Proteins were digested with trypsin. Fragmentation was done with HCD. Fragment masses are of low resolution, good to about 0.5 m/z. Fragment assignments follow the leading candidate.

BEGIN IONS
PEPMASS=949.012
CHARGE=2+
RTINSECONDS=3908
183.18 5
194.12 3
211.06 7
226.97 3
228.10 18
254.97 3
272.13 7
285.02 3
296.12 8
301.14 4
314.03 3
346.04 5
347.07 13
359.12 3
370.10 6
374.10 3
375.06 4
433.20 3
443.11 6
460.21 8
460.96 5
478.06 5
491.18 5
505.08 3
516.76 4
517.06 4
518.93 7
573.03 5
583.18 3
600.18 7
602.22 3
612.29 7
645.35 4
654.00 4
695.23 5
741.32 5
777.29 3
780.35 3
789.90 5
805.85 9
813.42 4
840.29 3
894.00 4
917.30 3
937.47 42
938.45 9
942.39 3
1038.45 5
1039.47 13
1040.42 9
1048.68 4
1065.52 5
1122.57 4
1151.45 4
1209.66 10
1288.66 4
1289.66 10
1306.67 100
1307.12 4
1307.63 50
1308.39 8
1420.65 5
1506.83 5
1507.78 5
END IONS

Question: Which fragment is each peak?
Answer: 272.13 -> y2; 612.29 -> y5; 741.32 -> y6; 937.47 -> y8; 1065.52 -> y9; 1122.57 -> y10; 1209.66 -> y11; 1306.67 -> y12; 654.00 -> y12²⁺; 1506.83 -> y14; 228.10 -> b2; 478.06 -> b4; 1288.66 -> y12-H2O; 1289.66 -> y12-NH3; 211.06 -> b2-NH3; 374.10 -> b3-NH3; 460.21 -> b4-H2O; 942.39 -> b9-H2O; 1039.47 -> b10-H2O; 938.45 -> y8 M+1; 1507.78 -> y14 M+1

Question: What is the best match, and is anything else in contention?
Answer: LNYSLPSGQPVEVQLPR
Estimated confidence: confident

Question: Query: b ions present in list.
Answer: b2 and b4.